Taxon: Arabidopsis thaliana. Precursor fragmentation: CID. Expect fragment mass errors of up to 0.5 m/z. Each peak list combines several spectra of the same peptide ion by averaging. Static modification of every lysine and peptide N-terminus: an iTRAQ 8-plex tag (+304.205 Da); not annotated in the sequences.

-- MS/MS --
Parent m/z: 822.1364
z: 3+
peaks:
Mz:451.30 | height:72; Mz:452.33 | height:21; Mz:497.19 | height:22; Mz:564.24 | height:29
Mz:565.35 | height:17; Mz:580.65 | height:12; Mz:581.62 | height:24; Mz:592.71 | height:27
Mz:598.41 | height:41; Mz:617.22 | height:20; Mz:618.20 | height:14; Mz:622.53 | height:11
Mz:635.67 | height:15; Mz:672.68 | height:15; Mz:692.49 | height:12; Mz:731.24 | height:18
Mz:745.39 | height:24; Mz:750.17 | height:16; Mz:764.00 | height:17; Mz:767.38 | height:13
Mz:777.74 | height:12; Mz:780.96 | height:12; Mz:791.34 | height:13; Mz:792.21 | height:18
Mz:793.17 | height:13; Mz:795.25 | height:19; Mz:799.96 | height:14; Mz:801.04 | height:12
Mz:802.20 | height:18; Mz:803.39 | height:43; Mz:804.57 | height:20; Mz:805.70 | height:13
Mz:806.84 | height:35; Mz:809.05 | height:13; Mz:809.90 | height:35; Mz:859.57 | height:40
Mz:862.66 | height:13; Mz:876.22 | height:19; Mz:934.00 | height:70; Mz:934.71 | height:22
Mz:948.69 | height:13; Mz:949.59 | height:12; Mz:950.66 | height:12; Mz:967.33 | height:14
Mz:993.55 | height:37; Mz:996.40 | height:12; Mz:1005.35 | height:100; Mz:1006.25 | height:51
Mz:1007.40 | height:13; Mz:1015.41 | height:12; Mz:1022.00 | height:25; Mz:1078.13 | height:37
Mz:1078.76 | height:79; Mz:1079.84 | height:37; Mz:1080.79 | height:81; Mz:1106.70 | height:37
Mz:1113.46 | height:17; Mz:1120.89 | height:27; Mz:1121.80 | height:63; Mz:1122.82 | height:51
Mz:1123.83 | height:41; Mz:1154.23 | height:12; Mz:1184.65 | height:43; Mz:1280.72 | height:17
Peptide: TVLIDFISSPEVNFFK
Estimated confidence: 0.99
PTMs: only the fixed ones
Chemical formula: C103[13C]14H182N24[15N]2O31
Monoisotopic mass: 2463.3875 Da
Backbone bonds with an ion: 8 of 15
Species: Arabidopsis thaliana
Labelled peaks: y1 451.30 | y1 isotope 452.33 | y2 598.41 | y3 745.39 | b12 2+ 803.39 | y11 2+ 809.90 | y4 859.57 | b14 2+ 934.00 | b6 993.55 | b7 1106.70 | y7 1184.65 | b9 1280.72